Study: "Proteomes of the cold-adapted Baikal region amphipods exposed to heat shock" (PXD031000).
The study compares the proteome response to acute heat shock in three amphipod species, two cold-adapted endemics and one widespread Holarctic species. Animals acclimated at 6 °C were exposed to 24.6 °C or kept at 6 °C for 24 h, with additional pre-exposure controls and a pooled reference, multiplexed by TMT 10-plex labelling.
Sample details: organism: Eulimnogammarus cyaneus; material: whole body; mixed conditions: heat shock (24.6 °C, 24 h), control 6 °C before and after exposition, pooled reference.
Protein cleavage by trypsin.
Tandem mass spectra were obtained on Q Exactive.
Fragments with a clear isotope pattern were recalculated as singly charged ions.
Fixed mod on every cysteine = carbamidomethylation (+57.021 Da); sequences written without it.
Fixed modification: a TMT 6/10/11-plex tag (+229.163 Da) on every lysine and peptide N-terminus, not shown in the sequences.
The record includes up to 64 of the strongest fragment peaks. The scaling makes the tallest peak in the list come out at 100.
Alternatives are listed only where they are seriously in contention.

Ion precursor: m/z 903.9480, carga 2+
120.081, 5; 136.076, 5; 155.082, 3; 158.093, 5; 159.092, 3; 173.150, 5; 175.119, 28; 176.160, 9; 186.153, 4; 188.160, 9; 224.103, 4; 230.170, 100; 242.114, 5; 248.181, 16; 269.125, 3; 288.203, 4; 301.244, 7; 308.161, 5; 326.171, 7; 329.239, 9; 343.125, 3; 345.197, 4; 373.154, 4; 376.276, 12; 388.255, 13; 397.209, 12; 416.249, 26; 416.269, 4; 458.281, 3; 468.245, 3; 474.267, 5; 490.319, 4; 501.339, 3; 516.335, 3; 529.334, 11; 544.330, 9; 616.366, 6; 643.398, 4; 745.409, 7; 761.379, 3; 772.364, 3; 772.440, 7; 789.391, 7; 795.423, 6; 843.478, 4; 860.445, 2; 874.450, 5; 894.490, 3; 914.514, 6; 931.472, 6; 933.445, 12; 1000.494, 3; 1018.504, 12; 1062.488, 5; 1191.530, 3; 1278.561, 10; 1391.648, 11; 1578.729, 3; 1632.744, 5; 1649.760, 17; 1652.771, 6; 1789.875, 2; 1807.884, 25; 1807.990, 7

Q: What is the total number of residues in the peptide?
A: The peptide is 14 residues long.

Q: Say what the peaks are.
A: y1 at 175.12 | y7 at 789.39 | y9 at 933.45 | y10 at 1062.49 | y11 at 1191.53 | y12 at 1278.56 | y13 at 1391.65 | b1 at 416.25 | b2 at 529.33 | b3 at 616.37 | b4 at 745.41 | b5 at 874.45 | b6 at 931.47 | b7 at 1018.50 | y1-NH3 at 158.09 | y7-NH3 at 772.36 | b7-H2O at 1000.49 | a1 at 388.26 | a2 at 501.34 | int. GSP-H2O at 224.10 | int. GSP at 242.11 | int. PGSM at 373.15 | imm. W at 159.09 | intact tag at 230.17

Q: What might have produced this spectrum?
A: WLSEEGSPGSMIER
Certainty: confident, 98%

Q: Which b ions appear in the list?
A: b1, b2, b3, b4, b5, b6 and b7.

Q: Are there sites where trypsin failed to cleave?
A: No site was missed.

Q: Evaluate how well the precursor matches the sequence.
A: With a calculated m/z of 903.9483, the error comes to -0.4 ppm.

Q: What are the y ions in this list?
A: y1, y7, y9, y10, y11, y12 and y13.